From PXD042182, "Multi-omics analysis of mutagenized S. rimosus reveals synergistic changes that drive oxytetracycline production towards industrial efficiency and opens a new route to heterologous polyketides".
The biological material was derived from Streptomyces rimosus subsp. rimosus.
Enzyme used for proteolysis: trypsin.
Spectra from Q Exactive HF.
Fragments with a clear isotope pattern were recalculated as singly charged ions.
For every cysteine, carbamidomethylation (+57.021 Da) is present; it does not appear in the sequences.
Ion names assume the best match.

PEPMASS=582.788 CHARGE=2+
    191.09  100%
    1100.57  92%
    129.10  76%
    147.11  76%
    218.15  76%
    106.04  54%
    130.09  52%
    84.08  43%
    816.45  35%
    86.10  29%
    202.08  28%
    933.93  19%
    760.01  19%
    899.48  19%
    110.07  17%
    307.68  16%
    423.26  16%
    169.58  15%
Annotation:
y1+ +K	147.11
y2+ +A	218.15
y7+	816.45
b2+ +SN	202.08
y1-H2O+	129.10
y1-NH3+	130.09
Imm-K-NH3	84.08
Imm-L/I	86.10
Interpretation: SNM(ox)NKDQLAK
How sure: 0.90
Molecular formula: C46H81N15O18S
Intensity explained: 53%
Cleavages seen: 4 of 9
Protein match: Plasmid stabilization protein (SRIMR7_08170, A0ABY3YWW3)
Taxon: Streptomyces rimosus
Residues the ladder does not order: S1-N2, N4-L8